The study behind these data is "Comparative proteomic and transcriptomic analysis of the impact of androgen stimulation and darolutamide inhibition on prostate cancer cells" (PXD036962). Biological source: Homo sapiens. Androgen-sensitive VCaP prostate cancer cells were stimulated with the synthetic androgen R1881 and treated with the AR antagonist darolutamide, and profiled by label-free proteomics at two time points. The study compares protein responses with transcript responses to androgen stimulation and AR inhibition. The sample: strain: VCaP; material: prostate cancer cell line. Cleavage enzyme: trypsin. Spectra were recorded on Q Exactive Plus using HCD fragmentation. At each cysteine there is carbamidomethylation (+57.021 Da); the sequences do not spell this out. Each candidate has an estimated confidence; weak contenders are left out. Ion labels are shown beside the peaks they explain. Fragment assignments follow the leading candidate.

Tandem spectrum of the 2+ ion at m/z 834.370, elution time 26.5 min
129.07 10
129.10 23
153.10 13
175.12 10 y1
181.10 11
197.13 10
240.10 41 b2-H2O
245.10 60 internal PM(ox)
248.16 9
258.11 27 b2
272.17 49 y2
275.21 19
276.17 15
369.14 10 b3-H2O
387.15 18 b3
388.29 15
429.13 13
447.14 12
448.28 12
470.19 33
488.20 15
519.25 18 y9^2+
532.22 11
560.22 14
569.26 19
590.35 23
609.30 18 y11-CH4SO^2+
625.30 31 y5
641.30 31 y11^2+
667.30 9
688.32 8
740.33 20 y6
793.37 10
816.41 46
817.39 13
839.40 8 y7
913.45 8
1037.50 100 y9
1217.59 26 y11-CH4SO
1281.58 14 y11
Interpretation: EQEPM(ox)PTVDSHEPR - secure, 99%
Explained intensity: 57%; Bonds covered: 8 of 13; Protein match: Jupiter microtubule associated homolog 2 (JPT2, Q9H910); Species: Homo sapiens; Order not shown by the fragments: E1-Q2, P4-M5, P6-T7, S10-E12